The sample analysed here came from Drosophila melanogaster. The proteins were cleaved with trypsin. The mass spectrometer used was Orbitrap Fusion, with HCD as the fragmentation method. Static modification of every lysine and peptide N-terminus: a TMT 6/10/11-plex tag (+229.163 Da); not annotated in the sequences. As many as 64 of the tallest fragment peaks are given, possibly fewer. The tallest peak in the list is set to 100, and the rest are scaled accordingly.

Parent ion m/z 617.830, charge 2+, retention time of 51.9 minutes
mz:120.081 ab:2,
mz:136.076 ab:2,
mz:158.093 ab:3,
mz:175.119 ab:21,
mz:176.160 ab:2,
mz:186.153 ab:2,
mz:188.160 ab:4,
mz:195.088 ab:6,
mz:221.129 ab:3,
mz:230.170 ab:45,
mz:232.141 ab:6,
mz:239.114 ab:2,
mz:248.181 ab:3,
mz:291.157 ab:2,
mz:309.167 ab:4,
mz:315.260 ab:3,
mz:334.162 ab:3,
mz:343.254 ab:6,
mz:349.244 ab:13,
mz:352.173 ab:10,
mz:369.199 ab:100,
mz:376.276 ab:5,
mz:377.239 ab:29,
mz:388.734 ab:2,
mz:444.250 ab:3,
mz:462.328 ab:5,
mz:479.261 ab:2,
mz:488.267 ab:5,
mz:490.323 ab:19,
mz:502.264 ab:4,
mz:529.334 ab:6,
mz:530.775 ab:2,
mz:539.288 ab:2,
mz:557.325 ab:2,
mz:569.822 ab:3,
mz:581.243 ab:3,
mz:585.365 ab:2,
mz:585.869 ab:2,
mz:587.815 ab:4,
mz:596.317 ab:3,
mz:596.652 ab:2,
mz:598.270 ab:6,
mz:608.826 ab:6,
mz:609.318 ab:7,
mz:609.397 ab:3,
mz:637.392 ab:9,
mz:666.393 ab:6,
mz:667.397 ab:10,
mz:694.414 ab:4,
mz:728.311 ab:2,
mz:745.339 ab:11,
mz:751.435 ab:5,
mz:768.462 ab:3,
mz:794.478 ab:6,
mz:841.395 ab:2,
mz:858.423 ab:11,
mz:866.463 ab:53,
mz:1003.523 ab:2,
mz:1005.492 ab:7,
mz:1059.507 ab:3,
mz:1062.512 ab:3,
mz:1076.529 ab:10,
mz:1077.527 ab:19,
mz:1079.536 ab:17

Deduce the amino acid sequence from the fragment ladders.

Given a precursor m/z of 617.830 and a charge of 2+, the neutral mass equals 1233.645 Da.

The y series goes from the C-terminus, and its starting value is water plus a proton (19.018):
y1 175.119: +156.101 = R
y2 232.141: +57.022 = G
y3 369.199: +137.058 = H
y? 598.270: +229.071 = a gap that could be D + N
y? 745.339: +147.069 = F
y? 858.423: +113.084 = L/I
From the end of the y ladder to the whole peptide (MH+): 376.23 = F with the terminal +229.16

The b ladder begins at 1.007 (a proton) and is read from the N-terminus:
b1 377.239: +376.232 = F with the terminal +229.16
b2 490.323: +113.084 = L/I
b3 637.392: +147.069 = F
b4 694.414: +57.022 = G
b5 751.435: +57.021 = G
b6 866.463: +115.028 = D
b7 1003.523: +137.060 = H
MH+ less water exceeds the last b ion by 213.12, corresponding to a gap that could be G + R, or N + V

Record: peptide FLFGGDHGR, matched; mass 1233.646 Da, calculated. Telling L from I takes more than these masses.

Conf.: 99%
Peak annotations: y1 (175.119), y2 (232.141), y3 (369.199), y6 (598.270), y7 (745.339), y8 (858.423), b1 (377.239), b2 (490.323), b3 (637.392), b4 (694.414), b5 (751.435), b6 (866.463), b7 (1003.523), b7++ (502.264), b8++ (530.775), y1-NH3 (158.093), y3-NH3 (352.173), y6-NH3 (581.243), y7-NH3 (728.311), y8-NH3 (841.395), a1 (349.244), a2 (462.328), a3 (609.397), precursor-H2O++ (608.826), precursor-NH3++ (609.318), internal-HG (195.088), immonium F (120.081), tag ion (230.170)